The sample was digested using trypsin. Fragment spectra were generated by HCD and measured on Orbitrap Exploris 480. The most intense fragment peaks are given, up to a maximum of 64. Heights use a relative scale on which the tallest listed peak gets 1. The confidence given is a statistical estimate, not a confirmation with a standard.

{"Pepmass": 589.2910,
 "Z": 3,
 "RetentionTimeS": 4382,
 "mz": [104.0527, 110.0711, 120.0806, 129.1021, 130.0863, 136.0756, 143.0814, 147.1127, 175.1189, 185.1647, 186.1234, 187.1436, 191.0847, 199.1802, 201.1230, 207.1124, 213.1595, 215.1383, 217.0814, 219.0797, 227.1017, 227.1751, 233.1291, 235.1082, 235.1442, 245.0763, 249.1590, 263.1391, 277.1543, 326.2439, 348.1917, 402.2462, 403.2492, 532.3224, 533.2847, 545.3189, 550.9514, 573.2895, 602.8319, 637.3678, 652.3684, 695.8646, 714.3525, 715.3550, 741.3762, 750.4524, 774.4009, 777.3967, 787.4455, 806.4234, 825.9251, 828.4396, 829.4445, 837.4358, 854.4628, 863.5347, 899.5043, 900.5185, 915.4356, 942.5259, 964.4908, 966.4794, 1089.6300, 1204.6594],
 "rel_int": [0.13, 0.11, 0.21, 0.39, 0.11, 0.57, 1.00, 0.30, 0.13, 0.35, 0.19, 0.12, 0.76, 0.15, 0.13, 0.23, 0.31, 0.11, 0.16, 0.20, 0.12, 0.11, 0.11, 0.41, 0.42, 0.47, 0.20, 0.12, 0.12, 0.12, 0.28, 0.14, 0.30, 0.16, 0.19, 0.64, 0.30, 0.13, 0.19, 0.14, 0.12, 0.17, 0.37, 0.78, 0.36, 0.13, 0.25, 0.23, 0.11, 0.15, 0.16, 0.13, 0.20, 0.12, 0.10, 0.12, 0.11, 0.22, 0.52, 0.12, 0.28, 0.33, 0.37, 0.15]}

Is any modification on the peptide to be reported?
Modifications to report: none.

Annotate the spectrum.
y1 (147.11), y5 (637.37), y6 (750.45), y7 (863.53), y9 (1089.63), y9²⁺ (545.32), y10 (1204.66), y10²⁺ (602.83), y11²⁺ (652.37), y13²⁺ (774.40), b2 (219.08), y1-H2O (129.10), y1-NH3 (130.09), a2 (191.08), Imm-M (104.05), Imm-F (120.08)

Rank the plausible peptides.
- SMDEVDPELIKTFNK	highly likely

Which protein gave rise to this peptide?
ABC transporter permease (BT_3406, Q8A299, Bacteroides thetaiotaomicron), residues 100 to 114; the same sequence is also encoded elsewhere (other genes: 3).

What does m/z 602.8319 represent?
m/z 602.8319 is labelled y10²⁺, which refers to the last 10 residues (DPELIKTFNK), charge 2+.

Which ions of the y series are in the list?
y1, y5, y6, y7, y9, y10, y11 and y13.